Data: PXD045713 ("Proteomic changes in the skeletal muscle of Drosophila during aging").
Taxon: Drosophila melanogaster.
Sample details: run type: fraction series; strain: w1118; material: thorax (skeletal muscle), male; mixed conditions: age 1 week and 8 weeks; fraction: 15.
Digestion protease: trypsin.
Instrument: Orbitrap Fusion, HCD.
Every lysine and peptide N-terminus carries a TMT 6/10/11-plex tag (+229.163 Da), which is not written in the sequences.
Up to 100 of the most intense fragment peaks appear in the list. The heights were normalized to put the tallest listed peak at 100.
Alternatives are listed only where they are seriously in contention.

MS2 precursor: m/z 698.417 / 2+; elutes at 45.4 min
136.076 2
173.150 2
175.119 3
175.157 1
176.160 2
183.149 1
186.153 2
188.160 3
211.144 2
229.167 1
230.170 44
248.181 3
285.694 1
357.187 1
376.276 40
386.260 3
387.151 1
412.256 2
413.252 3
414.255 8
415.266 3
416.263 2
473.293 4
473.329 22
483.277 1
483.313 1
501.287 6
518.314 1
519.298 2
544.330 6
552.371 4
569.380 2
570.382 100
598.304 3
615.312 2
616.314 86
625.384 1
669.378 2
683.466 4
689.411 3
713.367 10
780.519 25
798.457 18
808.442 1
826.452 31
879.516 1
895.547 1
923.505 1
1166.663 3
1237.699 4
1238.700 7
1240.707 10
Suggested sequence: PSSDPLPPK
Conf.: very high
Lower-ranked matches: nothing close
Modified residues: only the fixed ones
Theoretical neutral mass: 1394.8175 Da
Backbone bonds with an ion: 7 of 8
Marked peaks:
570.382 y3
616.314 b4
230.170 cleaved tag
376.276 y1
826.452 b6
780.519 y5
473.329 y2
798.457 a6
713.367 b5
414.255 b2
501.287 b3
552.371 y3-H2O
683.466 y4
473.293 a3
386.260 a2
598.304 b4-H2O
689.411 prec-H2O 2+
211.144 int(PL)
387.151 int(SSDP)
895.547 y6
808.442 b6-H2O
923.505 b7
183.149 int(PL-CO)
483.277 b3-H2O